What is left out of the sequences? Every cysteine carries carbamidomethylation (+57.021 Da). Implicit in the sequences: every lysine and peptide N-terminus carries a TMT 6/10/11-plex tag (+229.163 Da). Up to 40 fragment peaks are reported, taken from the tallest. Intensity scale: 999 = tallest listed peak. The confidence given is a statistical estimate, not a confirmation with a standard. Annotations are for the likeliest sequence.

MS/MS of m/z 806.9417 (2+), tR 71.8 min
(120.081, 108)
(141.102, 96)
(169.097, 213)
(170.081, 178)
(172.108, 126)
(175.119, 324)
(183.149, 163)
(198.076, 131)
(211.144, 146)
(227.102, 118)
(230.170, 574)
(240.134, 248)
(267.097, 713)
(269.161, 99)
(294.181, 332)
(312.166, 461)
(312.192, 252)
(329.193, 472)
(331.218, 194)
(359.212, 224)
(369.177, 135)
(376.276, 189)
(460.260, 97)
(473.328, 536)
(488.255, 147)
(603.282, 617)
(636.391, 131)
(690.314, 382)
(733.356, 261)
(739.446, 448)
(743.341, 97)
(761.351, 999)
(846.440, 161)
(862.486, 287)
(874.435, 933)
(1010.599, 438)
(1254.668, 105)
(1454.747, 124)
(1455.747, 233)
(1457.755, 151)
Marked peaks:
  175.119 y1 +R
  329.193 y3 +PG
  739.446 y7
  1010.599 y10 +SAI
  1254.668 y12 +ED
  359.212 b1 +E
  488.255 b2 +E
  603.282 b3 +D
  690.314 b4 +S
  761.351 b5 +A
  874.435 b6 +I
  312.166 y3-NH3
  743.341 b5-H2O
  331.218 a1
  460.260 a2
  733.356 a5
  846.440 a6
  183.149 internal IP-CO
  211.144 internal IP
  294.181 internal PIT-H2O
  312.192 internal PIT
  230.170 whole tag
Peptide candidates:
#1 EEDSAIPITVPGR (confidence 99%)
Mods: only the fixed ones
Calculated mass: 1611.8671 Da
Precursor error: +1.1 ppm
Bond coverage: 8 of 12

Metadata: Biological source: Homo sapiens. The sample: run type: fraction series; material: cells; fraction: 1. Digestion of the proteins employed trypsin. Note that the data were acquired on Q Exactive HF with HCD fragmentation.